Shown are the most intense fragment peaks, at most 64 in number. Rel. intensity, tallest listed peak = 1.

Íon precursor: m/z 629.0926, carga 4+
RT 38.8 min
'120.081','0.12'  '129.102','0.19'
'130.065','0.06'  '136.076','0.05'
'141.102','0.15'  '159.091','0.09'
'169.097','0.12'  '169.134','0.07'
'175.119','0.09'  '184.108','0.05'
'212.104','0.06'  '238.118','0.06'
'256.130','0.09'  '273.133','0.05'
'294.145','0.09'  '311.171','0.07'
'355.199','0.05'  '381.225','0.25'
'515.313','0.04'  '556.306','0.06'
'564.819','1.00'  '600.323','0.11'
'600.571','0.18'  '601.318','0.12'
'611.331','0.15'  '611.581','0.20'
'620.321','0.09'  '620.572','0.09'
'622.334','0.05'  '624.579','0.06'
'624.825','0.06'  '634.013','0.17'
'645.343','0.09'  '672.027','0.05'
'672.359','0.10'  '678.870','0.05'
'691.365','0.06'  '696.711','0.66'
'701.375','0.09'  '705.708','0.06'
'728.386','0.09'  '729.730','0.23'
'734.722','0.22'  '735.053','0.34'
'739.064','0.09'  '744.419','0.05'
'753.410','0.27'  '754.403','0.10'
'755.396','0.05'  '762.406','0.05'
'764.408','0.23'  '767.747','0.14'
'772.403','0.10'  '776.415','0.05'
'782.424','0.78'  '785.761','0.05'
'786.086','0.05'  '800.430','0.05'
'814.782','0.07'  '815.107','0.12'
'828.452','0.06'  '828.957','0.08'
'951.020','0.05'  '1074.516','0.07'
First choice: APSAVPLRVDFAGGWLDVPRYAR (90%)
PTMs: none
Molecular formula: C116H177N33O30
Calculated mass: 2512.3339 Da
Precursor error: +2.9 ppm
Matched intensity: 42%
Protein: Cytidyltransferase-related domain protein (Amuc_1591, B2ULM4)
Residues: 140-162
Interpreted peaks: 175.119 = y1; 381.225 = y6^2+; 645.343 = y11^2+; 754.403 = y13^2+; 696.711 = y18^3+; 729.730 = y19^3+; 753.410 = y20^3+; 782.424 = y21^3+; 814.782 = y22^3+; 611.331 = y22^4+; 169.097 = b2; 256.130 = b3; 744.419 = y6-17; 238.118 = b3-18; 141.102 = a2; 355.199 = PSAV internal; 120.081 = immonium F; 136.076 = immonium Y; 159.091 = immonium W; 611.581 = y22^4+ iso1

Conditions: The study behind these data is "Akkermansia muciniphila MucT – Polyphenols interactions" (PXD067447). Sample from Akkermansia muciniphila ATCC BAA-835. The protein sample was treated with trypsin for digestion. Recorded with HCD fragmentation (instrument: Orbitrap Exploris 480).